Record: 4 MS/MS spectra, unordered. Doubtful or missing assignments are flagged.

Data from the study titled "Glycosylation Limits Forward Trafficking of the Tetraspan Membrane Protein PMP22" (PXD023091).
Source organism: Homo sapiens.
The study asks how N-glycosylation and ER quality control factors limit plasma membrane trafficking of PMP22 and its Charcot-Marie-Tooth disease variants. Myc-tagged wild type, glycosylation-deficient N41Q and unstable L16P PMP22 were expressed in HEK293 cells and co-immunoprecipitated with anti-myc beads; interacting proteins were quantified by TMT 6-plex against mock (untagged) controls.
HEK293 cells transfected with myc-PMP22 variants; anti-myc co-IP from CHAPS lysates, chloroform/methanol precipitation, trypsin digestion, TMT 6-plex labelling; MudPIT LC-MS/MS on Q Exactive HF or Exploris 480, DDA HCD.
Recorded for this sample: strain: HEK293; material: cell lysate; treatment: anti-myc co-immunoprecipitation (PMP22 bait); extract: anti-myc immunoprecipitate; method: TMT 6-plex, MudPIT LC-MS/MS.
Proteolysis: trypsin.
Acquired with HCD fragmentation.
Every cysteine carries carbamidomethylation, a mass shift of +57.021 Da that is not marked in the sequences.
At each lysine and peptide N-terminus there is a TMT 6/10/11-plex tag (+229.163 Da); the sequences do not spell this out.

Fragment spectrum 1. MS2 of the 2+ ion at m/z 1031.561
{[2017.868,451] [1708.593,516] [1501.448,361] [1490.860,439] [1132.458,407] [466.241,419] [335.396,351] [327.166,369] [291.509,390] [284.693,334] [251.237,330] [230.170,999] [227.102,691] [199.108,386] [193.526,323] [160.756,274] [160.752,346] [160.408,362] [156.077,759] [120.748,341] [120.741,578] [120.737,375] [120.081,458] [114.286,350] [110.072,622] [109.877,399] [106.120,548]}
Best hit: not identified

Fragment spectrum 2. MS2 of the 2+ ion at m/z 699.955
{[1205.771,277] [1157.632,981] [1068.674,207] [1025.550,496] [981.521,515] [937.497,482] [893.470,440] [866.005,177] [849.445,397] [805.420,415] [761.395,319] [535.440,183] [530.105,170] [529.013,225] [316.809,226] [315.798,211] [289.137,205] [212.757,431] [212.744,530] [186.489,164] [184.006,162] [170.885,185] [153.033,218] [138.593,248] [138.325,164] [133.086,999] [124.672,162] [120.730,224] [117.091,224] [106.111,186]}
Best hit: no peptide assigned

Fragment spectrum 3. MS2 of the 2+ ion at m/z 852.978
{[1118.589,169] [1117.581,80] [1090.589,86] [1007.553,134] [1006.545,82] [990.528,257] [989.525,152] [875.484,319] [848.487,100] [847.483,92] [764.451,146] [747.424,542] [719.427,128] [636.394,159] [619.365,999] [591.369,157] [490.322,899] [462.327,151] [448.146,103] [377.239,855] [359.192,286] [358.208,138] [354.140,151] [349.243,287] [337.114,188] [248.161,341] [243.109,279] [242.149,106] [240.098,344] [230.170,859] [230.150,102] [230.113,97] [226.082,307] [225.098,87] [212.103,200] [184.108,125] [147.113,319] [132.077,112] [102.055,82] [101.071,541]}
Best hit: none found

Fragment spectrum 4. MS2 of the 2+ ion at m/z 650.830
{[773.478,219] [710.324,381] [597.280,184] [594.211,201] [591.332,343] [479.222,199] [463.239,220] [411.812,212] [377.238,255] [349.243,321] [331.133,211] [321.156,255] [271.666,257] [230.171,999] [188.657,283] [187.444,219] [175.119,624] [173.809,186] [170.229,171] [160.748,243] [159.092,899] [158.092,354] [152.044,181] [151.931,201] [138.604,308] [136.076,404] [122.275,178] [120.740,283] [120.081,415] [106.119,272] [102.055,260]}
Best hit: FVDGEWYR
Confidence: 25%
Peak labels: {"102.055": "imm E", "120.081": "imm F", "136.076": "imm Y", "158.092": "y1-NH3", "159.092": "imm W", "175.119": "y1", "230.171": "tag ion", "321.156": "y2-NH3", "349.243": "a1", "377.238": "b1", "591.332": "b3", "710.324": "y5"}